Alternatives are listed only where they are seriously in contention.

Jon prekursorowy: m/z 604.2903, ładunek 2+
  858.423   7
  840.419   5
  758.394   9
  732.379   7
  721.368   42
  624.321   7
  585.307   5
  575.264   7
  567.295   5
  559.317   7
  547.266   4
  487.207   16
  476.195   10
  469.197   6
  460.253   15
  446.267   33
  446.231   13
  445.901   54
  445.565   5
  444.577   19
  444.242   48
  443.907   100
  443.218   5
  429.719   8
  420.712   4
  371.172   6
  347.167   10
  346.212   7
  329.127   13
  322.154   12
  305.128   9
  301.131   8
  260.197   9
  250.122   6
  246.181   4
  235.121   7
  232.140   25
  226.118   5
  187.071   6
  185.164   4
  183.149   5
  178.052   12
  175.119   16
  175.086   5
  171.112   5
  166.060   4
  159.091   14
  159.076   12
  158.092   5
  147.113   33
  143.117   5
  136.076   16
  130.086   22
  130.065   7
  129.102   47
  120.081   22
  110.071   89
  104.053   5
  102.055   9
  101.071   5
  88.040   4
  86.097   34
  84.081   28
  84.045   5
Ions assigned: 84.081 imm. K-NH3; 110.071 imm. H; 120.081 imm. F; 129.102 y1-H2O; 130.086 y1-NH3; 136.076 imm. Y; 147.113 y1; 159.091 imm. W; 246.181 y2; 322.154 a2; 329.127 internal-PGC(+71.04); 429.719 y7(2+); 469.197 b3-H2O; 476.195 internal-PGC(+71.04)F; 487.207 b3; 567.295 y4; 575.264 internal-PGC(+71.04)FV; 624.321 y5; 721.368 y6; 858.423 y7
ID: WYHPGC(+71.04)FVK
Confidence in the match: more likely than not
Other possibilities: none in contention
Neutral mass: 1206.566 Da

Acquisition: Sample origin: Homo sapiens. The sample: strain: 786-O; material: cell lysate immunoprecipitate; health: clear cell renal cell carcinoma; treatment: MG132; time: 6 h; extract: anti-WRNIP1 immunoprecipitation. The digestion used trypsin. For these measurements the instrument was Q Exactive HF and fragmentation was done by HCD.